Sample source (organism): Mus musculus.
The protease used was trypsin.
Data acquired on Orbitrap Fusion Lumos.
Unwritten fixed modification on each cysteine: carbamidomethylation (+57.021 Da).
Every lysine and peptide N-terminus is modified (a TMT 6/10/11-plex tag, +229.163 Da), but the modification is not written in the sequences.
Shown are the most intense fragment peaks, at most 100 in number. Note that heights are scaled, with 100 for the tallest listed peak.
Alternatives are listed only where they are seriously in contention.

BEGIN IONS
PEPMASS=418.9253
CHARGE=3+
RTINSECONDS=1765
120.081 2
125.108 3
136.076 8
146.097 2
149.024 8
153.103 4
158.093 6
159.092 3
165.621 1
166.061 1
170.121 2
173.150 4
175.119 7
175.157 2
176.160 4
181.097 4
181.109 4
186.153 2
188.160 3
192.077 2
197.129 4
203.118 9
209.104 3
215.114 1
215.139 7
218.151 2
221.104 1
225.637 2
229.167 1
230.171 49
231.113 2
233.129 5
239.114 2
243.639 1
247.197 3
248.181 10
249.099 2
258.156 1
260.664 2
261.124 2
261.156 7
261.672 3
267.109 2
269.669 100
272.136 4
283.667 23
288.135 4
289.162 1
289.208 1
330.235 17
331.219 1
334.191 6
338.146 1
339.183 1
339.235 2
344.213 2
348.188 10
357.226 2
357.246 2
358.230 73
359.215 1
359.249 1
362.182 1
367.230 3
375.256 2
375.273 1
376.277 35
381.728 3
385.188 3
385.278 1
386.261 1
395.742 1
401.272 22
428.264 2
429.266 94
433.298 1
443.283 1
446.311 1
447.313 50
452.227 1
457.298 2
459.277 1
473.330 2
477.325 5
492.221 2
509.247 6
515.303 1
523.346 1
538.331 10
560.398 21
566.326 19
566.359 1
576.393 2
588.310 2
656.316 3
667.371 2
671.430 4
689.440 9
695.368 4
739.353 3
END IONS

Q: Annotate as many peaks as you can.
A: 376.277: y1 +K, 447.313: y2 +A, 560.398: y3 +L, 689.440: y4 +E, 358.230: b1 +Q, 429.266: b2 +A, 566.326: b3 +H, 283.667: b3++, 695.368: b4 +E, 348.188: b4++, 359.249: y1-NH3, 671.430: y4-H2O, 339.183: b4-H2O++, 330.235: a1, 401.272: a2, 538.331: a3, 667.371: a4, 181.109: internal AH-CO, 209.104: internal AH, 239.114: internal HE-CO, 249.099: internal HE-H2O, 267.109: internal HE, 338.146: internal AHE, 230.171: whole tag

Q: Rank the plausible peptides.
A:
  QAHELAK - firm, 99%